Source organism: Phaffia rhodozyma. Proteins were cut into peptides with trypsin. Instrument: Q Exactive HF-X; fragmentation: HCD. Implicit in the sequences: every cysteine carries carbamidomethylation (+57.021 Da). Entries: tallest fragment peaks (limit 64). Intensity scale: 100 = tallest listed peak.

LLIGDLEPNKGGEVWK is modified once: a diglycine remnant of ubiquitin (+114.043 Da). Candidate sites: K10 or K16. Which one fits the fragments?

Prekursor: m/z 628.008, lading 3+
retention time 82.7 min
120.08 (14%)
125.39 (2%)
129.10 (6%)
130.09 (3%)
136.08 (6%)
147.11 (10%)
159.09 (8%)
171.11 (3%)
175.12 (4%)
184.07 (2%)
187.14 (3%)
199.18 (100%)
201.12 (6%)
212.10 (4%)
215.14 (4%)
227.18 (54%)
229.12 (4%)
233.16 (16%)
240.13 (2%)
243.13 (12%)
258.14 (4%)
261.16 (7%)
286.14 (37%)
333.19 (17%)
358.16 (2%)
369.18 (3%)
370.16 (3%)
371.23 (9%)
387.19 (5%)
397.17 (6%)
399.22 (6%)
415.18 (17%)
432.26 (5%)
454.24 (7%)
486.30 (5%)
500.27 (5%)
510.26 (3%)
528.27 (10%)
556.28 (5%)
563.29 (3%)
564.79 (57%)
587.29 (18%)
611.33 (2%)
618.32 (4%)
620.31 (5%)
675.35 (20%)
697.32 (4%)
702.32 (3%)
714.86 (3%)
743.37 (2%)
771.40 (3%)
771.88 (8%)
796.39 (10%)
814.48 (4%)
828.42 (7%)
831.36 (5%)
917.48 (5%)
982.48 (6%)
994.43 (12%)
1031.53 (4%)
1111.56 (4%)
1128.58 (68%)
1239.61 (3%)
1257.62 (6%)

The peptide is LLIGDLEPNK(+114.04)GGEVWK; the site is K10. The fragment evidence, y1 at 147.11, y2 at 333.19 and y3 at 432.26, agrees with K10 but not with K16.

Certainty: confident
Interpreted peaks:
  147.11 y1
  333.19 y2
  432.26 y3
  618.32 y5
  675.35 y6
  917.48 y7
  1031.53 y8
  1128.58 y9
  564.79 y9^2
  1257.62 y10
  743.37 y12^2
  771.88 y13^2
  828.42 y14^2
  227.18 b2
  129.10 y1-18
  130.09 y1-17
  1111.56 y9-17
  556.28 y9-17^2
  1239.61 y10-18
  620.31 y10-18^2
  199.18 a2
  171.11 internal IG
  201.12 internal DL-28
  212.10 internal PN
  215.14 internal LE-28
  229.12 internal DL
  243.13 internal LE
  286.14 internal IGD
  358.16 internal DLE
  399.22 internal LIGD
  415.18 internal GDLE
  454.24 internal PNK(+114.04)
  697.32 internal PNK(+114.04)GGE
  159.09 immonium W
Probably co-isolated: FLYEDPWER, 2+, precursor 627.79. Ions: y1 175.12, b2 261.16, y4 587.29, y5 702.32, y6 831.36, y7 994.43